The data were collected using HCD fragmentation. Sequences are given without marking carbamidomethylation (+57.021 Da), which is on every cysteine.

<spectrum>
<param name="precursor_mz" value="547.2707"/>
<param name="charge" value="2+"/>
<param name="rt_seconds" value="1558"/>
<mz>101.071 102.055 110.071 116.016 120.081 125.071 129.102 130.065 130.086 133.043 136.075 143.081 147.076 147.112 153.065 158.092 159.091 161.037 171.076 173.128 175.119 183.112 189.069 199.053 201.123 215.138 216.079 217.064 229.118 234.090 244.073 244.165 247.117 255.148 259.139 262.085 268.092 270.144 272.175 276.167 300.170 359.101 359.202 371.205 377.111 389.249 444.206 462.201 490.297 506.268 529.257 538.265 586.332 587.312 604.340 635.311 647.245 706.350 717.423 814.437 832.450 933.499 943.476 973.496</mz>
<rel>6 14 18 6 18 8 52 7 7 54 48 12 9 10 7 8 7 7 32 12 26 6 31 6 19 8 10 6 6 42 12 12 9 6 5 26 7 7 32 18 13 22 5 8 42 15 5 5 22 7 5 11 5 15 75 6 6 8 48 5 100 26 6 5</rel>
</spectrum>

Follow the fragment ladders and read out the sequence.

The precursor sits at m/z 547.2707 with charge 2+, so the neutral mass is 1092.527 Da.

y ladder, starting at 19.018 for water plus a proton, read from the C-terminus:
y1 175.119: +156.101 = R
y2 276.167: +101.048 = T
y3 389.249: +113.082 = L/I
y4 490.297: +101.048 = T
y5 604.340: +114.043 = N
y6 717.423: +113.083 = L/I
y7 832.450: +115.027 = D
y8 933.499: +101.049 = T
Gap between the last y ion and the whole peptide (MH+): 160.04 = C(+57.02)

From a start of one proton (1.007), the b ions read from the N-terminal end:
b2 262.085: +261.078 = a gap that could be C(+57.02) + T, or M(+15.99) + N
b3 377.111: +115.026 = D

Spectrum assigned to CTDINTLTR (calc. 1092.523 Da). These steps cannot tell L from I.

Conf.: 0.99
Peak identities: y7 832.450; y5 604.340; a1 133.043; y6 717.423; a2 234.090; b3 377.111; y8 933.499; b2 262.085; y1 175.119; y4 490.297; b3-H2O 359.101; DI-CO internal 201.123; y2 276.167; y3 389.249; y5-NH3 587.312; b2-H2O 244.073; parent-H2O++ 538.265; y1-NH3 158.092; TL internal 215.138; DI internal 229.118; y2-NH3 259.139; y7-H2O 814.437; TDIN internal 444.206; y5-H2O 586.332